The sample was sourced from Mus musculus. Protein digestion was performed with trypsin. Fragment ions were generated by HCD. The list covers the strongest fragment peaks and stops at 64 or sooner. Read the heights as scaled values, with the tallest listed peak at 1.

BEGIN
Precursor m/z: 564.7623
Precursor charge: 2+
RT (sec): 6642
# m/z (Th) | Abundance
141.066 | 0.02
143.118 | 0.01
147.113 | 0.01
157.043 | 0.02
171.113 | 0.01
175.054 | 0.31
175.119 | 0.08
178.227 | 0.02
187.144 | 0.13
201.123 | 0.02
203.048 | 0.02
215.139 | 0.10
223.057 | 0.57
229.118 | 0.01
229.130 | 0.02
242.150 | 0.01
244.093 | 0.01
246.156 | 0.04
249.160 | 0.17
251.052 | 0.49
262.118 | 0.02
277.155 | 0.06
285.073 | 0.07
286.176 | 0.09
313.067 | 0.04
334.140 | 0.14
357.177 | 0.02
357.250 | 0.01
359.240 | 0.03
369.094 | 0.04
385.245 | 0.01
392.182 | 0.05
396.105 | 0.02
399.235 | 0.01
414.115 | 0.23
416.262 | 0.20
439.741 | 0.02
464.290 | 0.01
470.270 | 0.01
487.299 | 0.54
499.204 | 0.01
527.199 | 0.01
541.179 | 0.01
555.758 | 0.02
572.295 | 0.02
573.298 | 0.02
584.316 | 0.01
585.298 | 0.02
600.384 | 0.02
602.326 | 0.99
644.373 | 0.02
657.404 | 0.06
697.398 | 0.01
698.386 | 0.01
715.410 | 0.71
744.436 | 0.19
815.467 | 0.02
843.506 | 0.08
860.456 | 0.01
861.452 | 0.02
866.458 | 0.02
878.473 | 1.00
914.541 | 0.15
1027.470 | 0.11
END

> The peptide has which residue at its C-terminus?
It is arginine (R).

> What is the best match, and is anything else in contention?
TC(+45.99)YLDAGLAR
Match confidence: firm

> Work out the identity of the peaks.
143.118 is internal GL-CO, 171.113 is internal GL, 175.119 is y1, 201.123 is internal LD-CO, 223.057 is a2, 229.118 is internal LD, 229.130 is y2-NH3, 242.150 is internal AGL, 244.093 is internal DAG, 246.156 is y2, 249.160 is internal YL-CO, 251.052 is b2, 277.155 is internal YL, 285.073 is internal C(+45.99)Y-CO, 313.067 is internal C(+45.99)Y, 357.177 is internal LDAG, 359.240 is y3, 392.182 is internal YLD, 396.105 is b3-H2O, 399.235 is y4-NH3, 414.115 is b3, 416.262 is y4, 439.741 is y8++, 470.270 is y5-NH3, 487.299 is y5, 499.204 is a4, 527.199 is b4, 541.179 is internal C(+45.99)YLD, 555.758 is parent-H2O++, 584.316 is y6-H2O, 585.298 is y6-NH3, 602.326 is y6, 697.398 is y7-H2O, 698.386 is y7-NH3, 715.410 is y7, 860.456 is y8-H2O, 861.452 is y8-NH3, 878.473 is y8, 1027.470 is y9